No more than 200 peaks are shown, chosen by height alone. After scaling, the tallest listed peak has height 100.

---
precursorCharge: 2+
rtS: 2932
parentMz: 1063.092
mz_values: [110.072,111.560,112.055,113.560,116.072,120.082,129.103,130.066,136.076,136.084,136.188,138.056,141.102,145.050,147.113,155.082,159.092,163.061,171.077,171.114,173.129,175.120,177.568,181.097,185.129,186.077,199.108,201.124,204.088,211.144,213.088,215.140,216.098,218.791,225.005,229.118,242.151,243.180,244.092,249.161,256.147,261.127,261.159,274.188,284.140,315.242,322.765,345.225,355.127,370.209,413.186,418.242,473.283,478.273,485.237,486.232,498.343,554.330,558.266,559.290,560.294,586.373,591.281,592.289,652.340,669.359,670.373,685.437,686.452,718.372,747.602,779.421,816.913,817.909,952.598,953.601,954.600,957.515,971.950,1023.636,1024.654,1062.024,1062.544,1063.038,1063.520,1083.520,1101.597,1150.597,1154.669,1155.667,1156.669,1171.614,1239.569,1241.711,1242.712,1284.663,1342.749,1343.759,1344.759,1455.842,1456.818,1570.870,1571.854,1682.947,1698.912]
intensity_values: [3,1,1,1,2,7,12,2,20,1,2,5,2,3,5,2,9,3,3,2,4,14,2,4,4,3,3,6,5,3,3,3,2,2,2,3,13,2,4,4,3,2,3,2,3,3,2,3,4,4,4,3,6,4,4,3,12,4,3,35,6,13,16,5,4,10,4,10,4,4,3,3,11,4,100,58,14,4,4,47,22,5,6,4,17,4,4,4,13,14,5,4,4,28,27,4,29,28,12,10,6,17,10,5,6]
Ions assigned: y1 +R 175.120; y2 +V 274.188; y3 +A 345.225; y4 +Q 473.283; y5 +I 586.373; y6 +V 685.437; y9 +PGL 952.598; y10 +A 1023.636; y11 +M 1154.669; y12 +S 1241.711; y13 +T 1342.749; y14 +L 1455.842; y15 +D 1570.870; y16 +Q 1698.912; b2 +LA 185.129; b5 +LQQ 554.330; b6 +D 669.359; b6-NH3 652.340; internal-PG 155.082; internal-GL 171.114; internal-DL-CO 201.124; internal-LT 215.140; internal-QD-CO 216.098; internal-DL 229.118; internal-LQ 242.151; internal-QD 244.092; internal-LQQ 370.209; internal-LQQD 485.237; y9 M+1 953.601; y9 M+2 954.600; y11 M+1 1155.667; y11 M+2 1156.669; y12 M+1 1242.712; y13 M+1 1343.759; y13 M+2 1344.759
Best candidate: LALQQDLTSMAPGLVIQAVR with an M+1 precursor
Probability correct: 90%
Other candidates: nothing close
Chemical formula: C93H162N26O28S
Calculated monoisotopic mass: 2123.1773 Da
Bonds covered: 15 of 19
From protein: Erlin-2 (ERLIN2, O94905)
Residues: 150-169
Measured neutral mass: 2124.169 Da (M+1 peak)

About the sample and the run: The material is from Homo sapiens. Protease: trypsin. The fragmentation method was HCD.